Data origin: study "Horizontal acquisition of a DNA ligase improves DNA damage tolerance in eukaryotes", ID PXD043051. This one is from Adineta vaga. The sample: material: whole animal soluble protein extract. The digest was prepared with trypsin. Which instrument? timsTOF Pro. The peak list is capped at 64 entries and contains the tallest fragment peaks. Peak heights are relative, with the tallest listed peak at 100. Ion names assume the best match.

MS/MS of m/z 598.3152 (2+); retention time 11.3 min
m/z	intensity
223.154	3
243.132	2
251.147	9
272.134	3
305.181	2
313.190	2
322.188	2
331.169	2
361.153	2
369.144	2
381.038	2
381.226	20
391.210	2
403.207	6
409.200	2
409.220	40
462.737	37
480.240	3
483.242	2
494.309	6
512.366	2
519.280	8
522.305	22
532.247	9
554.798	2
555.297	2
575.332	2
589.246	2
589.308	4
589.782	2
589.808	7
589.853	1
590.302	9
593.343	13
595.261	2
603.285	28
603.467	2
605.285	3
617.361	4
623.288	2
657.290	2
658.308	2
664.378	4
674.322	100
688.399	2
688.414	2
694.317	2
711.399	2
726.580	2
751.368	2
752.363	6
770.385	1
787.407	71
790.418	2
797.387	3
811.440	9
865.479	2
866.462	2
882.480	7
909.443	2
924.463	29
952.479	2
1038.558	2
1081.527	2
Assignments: 403.207 (y3 +NNR); 532.247 (y4 +E); 603.285 (y5 +A); 674.322 (y6 +A); 787.407 (y7 +I); 924.463 (y8 +H); 462.737 (y8^2); 519.280 (y9^2 +L); 554.798 (y10^2 +A); 409.220 (b4); 522.305 (b5 +I); 593.343 (b6 +A); 664.378 (b7 +A); 272.134 (y2-NH3); 657.290 (y6-NH3); 770.385 (y7-NH3); 391.210 (b4-H2O); 575.332 (b6-H2O); 381.226 (a4); 494.309 (a5); 589.308 (precursor-H2O^2); 322.188 (int. ALH); 555.297 (y10^2 iso1)
Possible sequences:
- SALHIAAENNR (firm, 99%)
Modifications: none | Backbone bonds with an ion: 8 of 10 | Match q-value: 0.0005 | Measured neutral mass: 1194.616 Da | Order not fixed by the main ion series: N9-R11